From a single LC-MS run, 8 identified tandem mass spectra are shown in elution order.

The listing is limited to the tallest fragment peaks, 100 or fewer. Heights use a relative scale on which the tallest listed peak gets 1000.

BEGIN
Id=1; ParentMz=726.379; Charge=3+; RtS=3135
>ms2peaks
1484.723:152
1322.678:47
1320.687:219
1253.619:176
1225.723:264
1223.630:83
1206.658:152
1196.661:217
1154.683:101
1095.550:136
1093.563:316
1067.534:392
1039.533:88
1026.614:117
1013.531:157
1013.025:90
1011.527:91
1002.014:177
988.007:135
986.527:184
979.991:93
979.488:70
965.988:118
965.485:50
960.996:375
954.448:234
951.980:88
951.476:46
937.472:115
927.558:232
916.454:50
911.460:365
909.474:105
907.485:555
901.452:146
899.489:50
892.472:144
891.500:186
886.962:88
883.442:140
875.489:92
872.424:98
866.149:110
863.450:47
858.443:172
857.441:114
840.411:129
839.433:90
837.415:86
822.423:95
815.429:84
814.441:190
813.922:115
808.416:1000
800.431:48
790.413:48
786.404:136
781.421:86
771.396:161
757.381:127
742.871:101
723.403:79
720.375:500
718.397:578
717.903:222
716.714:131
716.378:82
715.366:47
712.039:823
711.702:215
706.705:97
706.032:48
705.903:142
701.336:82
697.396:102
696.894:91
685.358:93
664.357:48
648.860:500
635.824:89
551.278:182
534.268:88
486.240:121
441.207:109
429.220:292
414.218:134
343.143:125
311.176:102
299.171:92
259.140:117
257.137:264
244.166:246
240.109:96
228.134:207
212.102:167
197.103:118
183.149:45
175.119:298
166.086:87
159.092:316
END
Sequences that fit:
1. (+43.01)-GRVGSGSGRNLWVSGLSSTTR 99%
Measured neutral mass: 2176.115 Da
Peak annotations: 159.09 -> imm. W | 175.12 -> y1 | 228.13 -> internal NL | 240.11 -> b2-NH3 | 257.14 -> b2 | 259.14 -> y2-NH3 | 429.22 -> b9++ | 486.24 -> b10++ | 534.27 -> b11-NH3++ | 551.28 -> y5 | 635.82 -> b12++ | 664.36 -> y6 | 685.36 -> b13++ | 701.34 -> b8 | 720.38 -> p-H2O+++ | 757.38 -> b15++ | 790.41 -> y8-H2O | 808.42 -> y8 | 813.92 -> b16++ | 839.43 -> y16++ | 840.41 -> b9-NH3 | 857.44 -> b9 | 907.49 -> y9 | 911.46 -> y18++ | 951.48 -> b19++ | 951.98 -> y19-H2O++ | 954.45 -> b10-NH3 | 961.00 -> y19++ | 1002.01 -> b20++ | 1067.53 -> b11-NH3 | 1093.56 -> y10 | 1206.66 -> y11 | 1253.62 -> b12-NH3 | 1320.69 -> y12

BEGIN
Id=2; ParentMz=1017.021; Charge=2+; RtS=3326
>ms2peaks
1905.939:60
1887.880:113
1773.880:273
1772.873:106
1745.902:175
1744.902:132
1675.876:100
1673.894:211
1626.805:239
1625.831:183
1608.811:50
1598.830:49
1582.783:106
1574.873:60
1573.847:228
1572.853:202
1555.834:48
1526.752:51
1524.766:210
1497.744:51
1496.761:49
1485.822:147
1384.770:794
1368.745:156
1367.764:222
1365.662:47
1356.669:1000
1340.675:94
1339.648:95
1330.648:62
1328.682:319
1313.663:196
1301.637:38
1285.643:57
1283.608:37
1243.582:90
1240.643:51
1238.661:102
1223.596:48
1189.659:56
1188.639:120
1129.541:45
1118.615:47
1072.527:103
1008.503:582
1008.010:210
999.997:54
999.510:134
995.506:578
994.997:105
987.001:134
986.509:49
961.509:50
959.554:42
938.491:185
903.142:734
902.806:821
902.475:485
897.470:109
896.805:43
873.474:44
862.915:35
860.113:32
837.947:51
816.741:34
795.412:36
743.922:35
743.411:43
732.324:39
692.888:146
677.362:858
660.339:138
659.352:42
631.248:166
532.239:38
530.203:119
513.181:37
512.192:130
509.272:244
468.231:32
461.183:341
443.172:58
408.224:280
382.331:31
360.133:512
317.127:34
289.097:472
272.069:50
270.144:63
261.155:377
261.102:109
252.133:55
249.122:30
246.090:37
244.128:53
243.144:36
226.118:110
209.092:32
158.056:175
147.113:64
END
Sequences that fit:
1. (+43.01)-NMATSTPVARGGGLPATFNK 99%
Measured neutral mass: 2032.027 Da
Peak annotations: 147.11 -> y1 | 158.06 -> b1 | 243.14 -> y2-H2O | 244.13 -> y2-NH3 | 249.12 -> internal TF | 252.13 -> internal PAT-H2O | 261.10 -> a2 | 261.16 -> y2 | 270.14 -> internal PAT | 272.07 -> b2-NH3 | 289.10 -> b2 | 360.13 -> b3 | 408.22 -> y3 | 443.17 -> b4-H2O | 461.18 -> b4 | 509.27 -> y4 | 530.20 -> b5-H2O | 631.25 -> b6-H2O | 659.35 -> y6-H2O | 660.34 -> y6-NH3 | 677.36 -> y6 | 692.89 -> y14++ | 743.41 -> y15++ | 938.49 -> y19++ | 961.51 -> y10 | 1008.01 -> p-H2O++ | 1008.50 -> p-NH3++ | 1072.53 -> b10 | 1129.54 -> b11 | 1188.64 -> y12 | 1243.58 -> b13 | 1328.68 -> a14 | 1339.65 -> b14-NH3 | 1356.67 -> b14 | 1384.77 -> y14 | 1485.82 -> y15 | 1496.76 -> a16 | 1524.77 -> b16 | 1555.83 -> y16-NH3 | 1572.85 -> y16 | 1573.85 -> y16 13C | 1673.89 -> y17 | 1772.87 -> b18

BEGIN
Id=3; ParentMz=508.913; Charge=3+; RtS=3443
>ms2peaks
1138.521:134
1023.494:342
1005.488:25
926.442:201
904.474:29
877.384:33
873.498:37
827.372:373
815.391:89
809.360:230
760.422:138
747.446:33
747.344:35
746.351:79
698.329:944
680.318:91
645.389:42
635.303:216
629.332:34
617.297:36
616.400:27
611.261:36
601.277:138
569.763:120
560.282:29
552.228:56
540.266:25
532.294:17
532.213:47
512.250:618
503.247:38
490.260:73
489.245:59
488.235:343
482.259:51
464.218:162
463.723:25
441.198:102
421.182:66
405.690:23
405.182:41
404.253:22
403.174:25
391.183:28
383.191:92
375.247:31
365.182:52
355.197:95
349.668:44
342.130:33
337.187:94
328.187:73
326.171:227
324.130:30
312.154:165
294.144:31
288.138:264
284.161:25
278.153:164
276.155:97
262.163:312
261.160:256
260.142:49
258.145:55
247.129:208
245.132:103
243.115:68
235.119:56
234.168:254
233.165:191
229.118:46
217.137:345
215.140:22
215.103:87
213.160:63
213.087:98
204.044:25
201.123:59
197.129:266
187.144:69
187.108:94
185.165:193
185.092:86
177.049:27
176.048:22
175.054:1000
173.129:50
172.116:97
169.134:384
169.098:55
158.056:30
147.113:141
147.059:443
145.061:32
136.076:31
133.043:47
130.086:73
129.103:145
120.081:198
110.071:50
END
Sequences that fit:
1. (+43.01)-MIVDPVEPHGEMK 99%
Measured neutral mass: 1523.717 Da
Peak annotations: 110.07 -> imm. H | 129.10 -> y1-H2O | 130.09 -> y1-NH3 | 147.06 -> a1 | 147.11 -> y1 | 169.13 -> internal PV-CO | 175.05 -> b1 | 185.09 -> internal DP-CO | 185.17 -> internal IV-CO | 187.11 -> internal VD-CO | 197.13 -> internal PV | 201.12 -> internal VE-CO | 213.09 -> internal DP | 213.16 -> internal IV | 215.10 -> internal VD | 229.12 -> internal VE | 235.12 -> internal PH | 260.14 -> a2 | 278.15 -> y2 | 288.14 -> b2 | 312.15 -> internal VDP | 324.13 -> internal HGE | 326.17 -> internal PVE | 328.19 -> internal IVD | 349.67 -> y6++ | 405.18 -> y7-H2O++ | 421.18 -> internal EPHG | 441.20 -> internal DPVE | 463.72 -> y8++ | 464.22 -> y4 | 503.25 -> y9-H2O++ | 512.25 -> y9++ | 552.23 -> internal PHGEM | 560.28 -> internal PVEPH | 569.76 -> y10++ | 601.28 -> y5 | 680.32 -> y6-H2O | 698.33 -> y6 | 809.36 -> y7-H2O | 827.37 -> y7 | 926.44 -> y8 | 1005.49 -> y9-H2O | 1023.49 -> y9 | 1138.52 -> y10

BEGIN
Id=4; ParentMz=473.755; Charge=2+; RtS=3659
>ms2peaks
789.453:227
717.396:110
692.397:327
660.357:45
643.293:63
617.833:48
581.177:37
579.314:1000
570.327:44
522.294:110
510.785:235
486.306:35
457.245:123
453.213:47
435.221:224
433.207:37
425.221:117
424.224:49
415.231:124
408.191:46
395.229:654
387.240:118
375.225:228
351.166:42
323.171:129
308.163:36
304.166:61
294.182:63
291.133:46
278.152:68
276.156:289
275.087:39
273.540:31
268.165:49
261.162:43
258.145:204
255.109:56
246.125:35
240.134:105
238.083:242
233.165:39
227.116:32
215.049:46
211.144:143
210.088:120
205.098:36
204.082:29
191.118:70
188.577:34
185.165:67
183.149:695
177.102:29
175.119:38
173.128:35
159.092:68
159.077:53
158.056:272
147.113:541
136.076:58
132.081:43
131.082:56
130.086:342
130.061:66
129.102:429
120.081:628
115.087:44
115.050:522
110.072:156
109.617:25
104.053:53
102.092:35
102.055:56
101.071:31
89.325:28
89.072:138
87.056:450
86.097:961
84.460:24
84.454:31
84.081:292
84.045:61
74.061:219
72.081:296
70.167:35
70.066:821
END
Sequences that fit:
1. (+43.01)-NPIGFVEK 99%
Measured neutral mass: 945.495 Da
Peak annotations: 70.07 -> imm. P | 72.08 -> imm. V | 84.05 -> imm. E-H2O | 84.08 -> imm. K-NH3 | 86.10 -> imm. L/I | 87.06 -> imm. N | 102.06 -> imm. E | 120.08 -> imm. F | 129.10 -> y1-H2O | 130.06 -> a1 | 130.09 -> y1-NH3 | 147.11 -> y1 | 158.06 -> b1 | 177.10 -> internal GF-CO | 183.15 -> internal PI-CO | 205.10 -> internal GF | 211.14 -> internal PI | 227.12 -> a2 | 238.08 -> b2-NH3 | 255.11 -> b2 | 258.15 -> y2-H2O | 268.17 -> internal PIG | 276.16 -> y2 | 304.17 -> internal GFV | 351.17 -> b3-NH3 | 375.23 -> y3 | 395.23 -> y7++ | 408.19 -> b4-NH3 | 433.21 -> internal GFVE | 522.29 -> y4 | 579.31 -> y5 | 692.40 -> y6 | 789.45 -> y7

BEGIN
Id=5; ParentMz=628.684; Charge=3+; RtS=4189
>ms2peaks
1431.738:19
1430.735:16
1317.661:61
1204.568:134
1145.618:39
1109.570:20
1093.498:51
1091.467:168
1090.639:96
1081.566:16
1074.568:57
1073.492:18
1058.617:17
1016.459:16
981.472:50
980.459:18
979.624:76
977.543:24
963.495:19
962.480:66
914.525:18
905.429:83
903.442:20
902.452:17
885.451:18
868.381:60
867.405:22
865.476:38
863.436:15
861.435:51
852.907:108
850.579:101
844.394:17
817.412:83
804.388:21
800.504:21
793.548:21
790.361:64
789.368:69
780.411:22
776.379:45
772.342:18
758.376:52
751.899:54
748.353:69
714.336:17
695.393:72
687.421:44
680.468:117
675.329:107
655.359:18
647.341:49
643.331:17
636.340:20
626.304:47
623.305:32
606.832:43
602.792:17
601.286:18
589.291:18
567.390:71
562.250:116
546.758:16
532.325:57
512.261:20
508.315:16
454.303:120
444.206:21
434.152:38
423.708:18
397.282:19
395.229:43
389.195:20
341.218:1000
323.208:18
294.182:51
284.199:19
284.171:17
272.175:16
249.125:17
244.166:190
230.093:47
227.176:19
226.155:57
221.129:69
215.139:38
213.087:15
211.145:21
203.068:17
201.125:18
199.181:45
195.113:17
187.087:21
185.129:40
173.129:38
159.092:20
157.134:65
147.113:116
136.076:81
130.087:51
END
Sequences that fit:
1. KC(+57.02)C(+57.02)ILTEEGLLLIPPK 99%
Measured neutral mass: 1883.030 Da
Peak annotations: 130.09 -> y1-NH3 | 147.11 -> y1 | 195.11 -> internal PP | 199.18 -> internal IL-CO | 211.15 -> internal IP | 215.14 -> internal LT | 226.16 -> y2-H2O | 227.18 -> internal IL | 244.17 -> y2 | 284.20 -> y5++ | 323.21 -> y3-H2O | 341.22 -> y3 | 397.28 -> y7++ | 434.15 -> internal C(+57.02)C(+57.02)I | 444.21 -> b7-H2O++ | 454.30 -> y4 | 562.25 -> b4 | 567.39 -> y5 | 602.79 -> b10++ | 647.34 -> a5 | 675.33 -> b5 | 680.47 -> y6 | 758.38 -> b6-H2O | 776.38 -> b6 | 793.55 -> y7 | 850.58 -> y8 | 905.43 -> b7 | 979.62 -> y9 | 1016.46 -> b8-H2O | 1073.49 -> b9-H2O | 1090.64 -> y10-H2O | 1091.47 -> b9 | 1204.57 -> b10 | 1317.66 -> b11 | 1430.74 -> b12 | 1431.74 -> b12 13C

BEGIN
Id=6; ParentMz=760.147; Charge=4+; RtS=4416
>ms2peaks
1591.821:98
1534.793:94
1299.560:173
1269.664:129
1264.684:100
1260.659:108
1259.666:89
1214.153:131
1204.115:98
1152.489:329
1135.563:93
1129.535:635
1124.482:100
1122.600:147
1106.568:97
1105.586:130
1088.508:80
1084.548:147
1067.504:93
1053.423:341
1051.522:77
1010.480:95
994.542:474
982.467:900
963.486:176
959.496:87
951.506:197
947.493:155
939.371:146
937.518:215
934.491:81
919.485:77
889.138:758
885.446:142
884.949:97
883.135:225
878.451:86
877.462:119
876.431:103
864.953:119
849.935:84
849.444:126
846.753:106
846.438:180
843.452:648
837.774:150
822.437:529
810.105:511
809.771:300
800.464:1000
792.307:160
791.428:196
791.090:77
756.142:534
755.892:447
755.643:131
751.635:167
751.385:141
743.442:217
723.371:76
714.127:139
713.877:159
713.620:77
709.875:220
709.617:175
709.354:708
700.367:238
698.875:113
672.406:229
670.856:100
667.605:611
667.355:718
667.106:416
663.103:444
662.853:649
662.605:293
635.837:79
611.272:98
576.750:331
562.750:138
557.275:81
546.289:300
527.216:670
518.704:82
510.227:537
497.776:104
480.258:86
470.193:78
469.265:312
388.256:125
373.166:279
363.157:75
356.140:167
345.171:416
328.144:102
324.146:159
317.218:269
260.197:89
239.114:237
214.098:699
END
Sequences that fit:
1. WWHTGALYRIGDLQAFQGHGAGNLAGLK 99%
Measured neutral mass: 3036.559 Da
Peak annotations: 260.20 -> y2 | 317.22 -> y3 | 345.17 -> a2 | 373.17 -> b2 | 388.26 -> y4 | 469.27 -> y10++ | 497.78 -> y11++ | 510.23 -> b3 | 611.27 -> b4 | 667.11 -> y26++++ | 667.36 -> y26++++ 13C | 667.61 -> y26++++ 13C2 | 670.86 -> y14++ | 672.41 -> y7 | 743.44 -> y8 | 755.64 -> p-H2O++++ | 755.89 -> p-NH3++++ | 756.14 -> p-NH3++++ 13C | 791.43 -> y16++ | 800.46 -> y9 | 809.77 -> y24+++ | 810.11 -> y24+++ 13C | 843.45 -> y25+++ | 876.43 -> b15-NH3++ | 877.46 -> y18++ | 884.95 -> b15++ | 885.45 -> b15++ 13C | 889.14 -> y26+++ | 937.52 -> y10 | 994.54 -> y11 | 1105.59 -> y12-NH3 | 1122.60 -> y12 | 1214.15 -> y24++ | 1264.68 -> y25++ | 1269.66 -> y13
Looks chimeric with: M(+15.99)NC(+57.02)DRVFNVFC(+57.02)LYGNVEK (3+, m/z 761.01): 546.29 -> y5 | 709.35 -> y6 | 822.44 -> y7 | 982.47 -> y8 | 1053.42 -> b8 | 1129.54 -> y9 | 1152.49 -> b9 | 1299.56 -> b10

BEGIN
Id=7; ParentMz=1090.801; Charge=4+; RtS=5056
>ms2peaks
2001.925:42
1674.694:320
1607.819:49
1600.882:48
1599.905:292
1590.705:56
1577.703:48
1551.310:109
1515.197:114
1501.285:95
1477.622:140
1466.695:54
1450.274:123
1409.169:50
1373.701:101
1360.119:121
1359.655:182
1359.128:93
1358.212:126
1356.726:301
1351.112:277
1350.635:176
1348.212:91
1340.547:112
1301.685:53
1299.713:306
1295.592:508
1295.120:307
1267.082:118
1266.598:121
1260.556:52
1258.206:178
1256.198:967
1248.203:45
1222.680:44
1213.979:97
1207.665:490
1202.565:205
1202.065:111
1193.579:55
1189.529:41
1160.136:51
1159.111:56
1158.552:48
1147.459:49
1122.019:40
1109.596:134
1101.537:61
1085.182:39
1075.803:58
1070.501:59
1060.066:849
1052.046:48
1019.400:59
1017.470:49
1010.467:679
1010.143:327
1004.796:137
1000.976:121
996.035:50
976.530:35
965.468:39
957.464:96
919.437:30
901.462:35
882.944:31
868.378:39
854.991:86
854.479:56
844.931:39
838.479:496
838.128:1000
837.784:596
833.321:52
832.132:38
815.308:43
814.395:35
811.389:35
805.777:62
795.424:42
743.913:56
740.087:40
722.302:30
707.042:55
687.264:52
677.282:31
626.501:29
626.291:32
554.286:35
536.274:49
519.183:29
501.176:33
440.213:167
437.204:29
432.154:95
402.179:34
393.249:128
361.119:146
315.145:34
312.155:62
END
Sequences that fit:
1. AC(+57.02)EASWQWGALTTWNSPPVVPANEPSLRELVQGRPAGAEK 90%
Measured neutral mass: 4359.175 Da
Peak annotations: 315.15 -> internal WGA | 361.12 -> b3 | 393.25 -> internal PPVV | 402.18 -> internal SWQ | 432.15 -> b4 | 501.18 -> b5-H2O | 519.18 -> b5 | 554.29 -> y6-H2O | 687.26 -> b6-H2O | 707.04 -> y20+++ | 815.31 -> b7-H2O | 833.32 -> b7 | 837.78 -> y24+++ | 854.48 -> y16++ | 1019.40 -> b8 | 1060.07 -> y20++ | 1109.60 -> y21++ | 1147.46 -> b10 | 1207.67 -> y23++ | 1256.20 -> y24++ | 1260.56 -> b11 | 1299.71 -> y25++ | 1348.21 -> y26-NH3++ | 1356.73 -> y26++

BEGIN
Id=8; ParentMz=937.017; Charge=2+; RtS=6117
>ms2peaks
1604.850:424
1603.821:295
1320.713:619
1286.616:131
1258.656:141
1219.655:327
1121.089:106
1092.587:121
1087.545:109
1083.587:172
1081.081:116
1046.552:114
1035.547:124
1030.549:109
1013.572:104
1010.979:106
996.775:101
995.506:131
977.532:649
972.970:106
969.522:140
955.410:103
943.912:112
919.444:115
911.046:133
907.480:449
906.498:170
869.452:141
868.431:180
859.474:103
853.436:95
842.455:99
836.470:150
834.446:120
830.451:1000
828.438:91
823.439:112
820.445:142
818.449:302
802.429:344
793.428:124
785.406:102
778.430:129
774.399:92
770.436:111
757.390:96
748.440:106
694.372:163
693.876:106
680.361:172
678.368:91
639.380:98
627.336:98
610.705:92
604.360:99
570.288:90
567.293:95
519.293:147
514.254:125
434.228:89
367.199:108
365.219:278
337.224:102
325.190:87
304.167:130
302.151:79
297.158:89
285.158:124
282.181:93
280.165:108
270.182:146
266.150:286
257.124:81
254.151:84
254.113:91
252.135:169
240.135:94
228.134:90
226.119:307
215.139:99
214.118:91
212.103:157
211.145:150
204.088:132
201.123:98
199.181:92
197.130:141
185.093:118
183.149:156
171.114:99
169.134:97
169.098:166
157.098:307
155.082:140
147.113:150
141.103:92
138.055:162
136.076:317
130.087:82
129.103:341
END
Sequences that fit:
1. (+43.01)-LLPSVTELFPEFRPGK 99%
Measured neutral mass: 1872.019 Da
Peak annotations: 129.10 -> a1 | 130.09 -> y1-NH3 | 147.11 -> y1 | 157.10 -> b1 | 270.18 -> b2 | 514.25 -> internal PSVTE | 604.36 -> y5 | 627.34 -> internal PSVTEL | 793.43 -> y14-H2O++ | 802.43 -> y14++ | 830.45 -> y7 | 977.53 -> y8 | 1219.66 -> y10 | 1320.71 -> y11

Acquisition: The biological material was derived from Homo sapiens. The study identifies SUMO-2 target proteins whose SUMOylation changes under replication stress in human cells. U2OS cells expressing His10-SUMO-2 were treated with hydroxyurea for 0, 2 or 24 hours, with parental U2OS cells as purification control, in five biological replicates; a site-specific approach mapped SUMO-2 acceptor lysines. Recorded for this sample: strain: U2OS; treatment: untreated; time: 0 h; extract: His10-SUMO-2 conjugate purification (denaturing). The protease here was trypsin. How were the ions fragmented? By HCD.